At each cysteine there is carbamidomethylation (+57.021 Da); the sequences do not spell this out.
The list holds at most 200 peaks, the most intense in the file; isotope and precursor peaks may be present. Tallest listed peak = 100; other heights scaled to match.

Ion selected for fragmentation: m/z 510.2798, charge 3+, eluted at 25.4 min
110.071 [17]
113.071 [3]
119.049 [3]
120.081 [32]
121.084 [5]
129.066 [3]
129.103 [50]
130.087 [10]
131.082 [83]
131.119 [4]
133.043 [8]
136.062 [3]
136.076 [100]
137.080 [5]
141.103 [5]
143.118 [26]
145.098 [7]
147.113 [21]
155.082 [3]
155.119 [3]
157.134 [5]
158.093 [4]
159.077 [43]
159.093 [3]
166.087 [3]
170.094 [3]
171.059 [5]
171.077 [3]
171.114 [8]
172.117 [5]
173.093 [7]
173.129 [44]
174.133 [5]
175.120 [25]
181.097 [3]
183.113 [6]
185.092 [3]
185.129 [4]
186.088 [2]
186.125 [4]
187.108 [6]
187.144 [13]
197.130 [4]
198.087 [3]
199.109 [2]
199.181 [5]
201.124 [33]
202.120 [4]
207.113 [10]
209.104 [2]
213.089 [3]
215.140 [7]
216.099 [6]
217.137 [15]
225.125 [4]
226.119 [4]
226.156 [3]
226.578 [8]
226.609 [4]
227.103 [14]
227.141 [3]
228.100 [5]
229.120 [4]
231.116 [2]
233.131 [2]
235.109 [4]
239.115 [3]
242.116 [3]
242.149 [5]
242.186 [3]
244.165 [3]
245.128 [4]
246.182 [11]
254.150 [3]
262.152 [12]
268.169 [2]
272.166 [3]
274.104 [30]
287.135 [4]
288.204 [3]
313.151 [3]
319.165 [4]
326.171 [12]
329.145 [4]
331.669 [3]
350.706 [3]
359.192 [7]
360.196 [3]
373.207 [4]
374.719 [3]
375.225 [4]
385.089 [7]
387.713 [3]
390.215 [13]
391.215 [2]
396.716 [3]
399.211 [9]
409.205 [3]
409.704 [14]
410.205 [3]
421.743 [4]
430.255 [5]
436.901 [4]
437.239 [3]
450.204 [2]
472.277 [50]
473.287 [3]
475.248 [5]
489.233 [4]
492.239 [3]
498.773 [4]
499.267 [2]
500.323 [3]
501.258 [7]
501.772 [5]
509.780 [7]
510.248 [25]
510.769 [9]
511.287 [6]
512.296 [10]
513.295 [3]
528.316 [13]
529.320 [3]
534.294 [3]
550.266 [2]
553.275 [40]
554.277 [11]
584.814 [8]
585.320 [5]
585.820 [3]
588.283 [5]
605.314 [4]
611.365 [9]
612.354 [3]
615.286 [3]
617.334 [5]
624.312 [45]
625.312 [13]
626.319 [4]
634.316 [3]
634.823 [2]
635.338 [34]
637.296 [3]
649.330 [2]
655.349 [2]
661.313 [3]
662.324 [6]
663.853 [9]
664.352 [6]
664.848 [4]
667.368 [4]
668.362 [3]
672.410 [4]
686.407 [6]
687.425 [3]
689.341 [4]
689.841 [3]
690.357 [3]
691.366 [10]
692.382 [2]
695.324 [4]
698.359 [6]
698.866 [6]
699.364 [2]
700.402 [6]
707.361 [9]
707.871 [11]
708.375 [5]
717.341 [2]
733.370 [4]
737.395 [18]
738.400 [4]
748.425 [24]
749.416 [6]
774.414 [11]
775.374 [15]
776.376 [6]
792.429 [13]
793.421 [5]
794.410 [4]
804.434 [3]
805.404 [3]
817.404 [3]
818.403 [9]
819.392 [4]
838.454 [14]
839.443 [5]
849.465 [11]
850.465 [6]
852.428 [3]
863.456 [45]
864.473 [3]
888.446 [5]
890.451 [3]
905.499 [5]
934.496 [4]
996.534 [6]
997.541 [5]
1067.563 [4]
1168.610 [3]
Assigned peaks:
immonium Y: 136.08
immonium Y iso1: 137.08
y1-NH3: 158.09
y1: 175.12
b2: 242.19
y2-NH3: 245.13
y2: 262.15
internal TNA: 287.14
b7-H2O 2+: 387.71
y3: 390.22
y3 iso1: 391.22
b7 2+: 396.72
a5: 500.32
y8 2+: 501.26
b5: 528.32
b5 iso1: 529.32
y4: 553.28
y4 iso1: 554.28
y5: 624.31
y5 iso1: 625.31
y5 iso2: 626.32
y6: 737.40
y6 iso1: 738.40
b7-H2O: 774.41
b7: 792.43
Call: KITNAYTLAYQSR
Posterior probability: 99%
Cleavages seen: 8 of 12
Measured neutral mass: 1527.818 Da
Residues whose order the peaks leave open: K1-I2, T3-A5, Y6-T7

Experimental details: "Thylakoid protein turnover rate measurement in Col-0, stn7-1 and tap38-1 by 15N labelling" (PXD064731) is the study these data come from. The sample comes from Arabidopsis thaliana. Recorded for this sample: strain: Col-0; genotype: wild type; treatment: 15N metabolic labelling. Digested with trypsin. MS/MS on Orbitrap Exploris 240, fragmentation by HCD.